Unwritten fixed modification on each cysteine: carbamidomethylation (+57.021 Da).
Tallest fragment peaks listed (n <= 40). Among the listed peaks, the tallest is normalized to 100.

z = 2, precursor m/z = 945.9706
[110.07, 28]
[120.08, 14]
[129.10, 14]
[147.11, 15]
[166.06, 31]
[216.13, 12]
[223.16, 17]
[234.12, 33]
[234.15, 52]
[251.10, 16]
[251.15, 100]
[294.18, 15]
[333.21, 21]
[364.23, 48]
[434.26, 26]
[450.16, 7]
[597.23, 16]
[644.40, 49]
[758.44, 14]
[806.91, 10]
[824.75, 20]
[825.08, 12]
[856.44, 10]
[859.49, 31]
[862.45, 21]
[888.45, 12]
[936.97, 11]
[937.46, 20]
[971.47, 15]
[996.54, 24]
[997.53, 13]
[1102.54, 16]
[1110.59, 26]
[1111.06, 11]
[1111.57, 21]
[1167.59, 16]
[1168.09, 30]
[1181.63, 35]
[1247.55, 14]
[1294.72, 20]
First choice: DYGNFLANHTNPLTVSK - 99%
Formula: C84H127N23O27 | Precursor error: -0.3 ppm | Cleavages seen: 14 of 16 | Protein's organism: Homo sapiens | Precursor neutral mass: 1889.927 Da | Order not shown by the fragments: G3-N4, P12-L13
Annotation:
147.11 → y1
234.15 → y2
333.21 → y3
434.26 → y4
644.40 → y6
758.44 → y7
859.49 → y8
996.54 → y9
1110.59 → y10
1181.63 → y11
1294.72 → y12
806.91 → y15++
888.45 → y16++
450.16 → b4
597.23 → b5
1247.55 → b11
129.10 → y1-H2O
216.13 → y2-H2O
251.10 → a2
936.97 → precursor-H2O++
937.46 → precursor-NH3++
110.07 → imm H
120.08 → imm F

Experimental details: The sample originates from Homo sapiens. Dissociation method: HCD.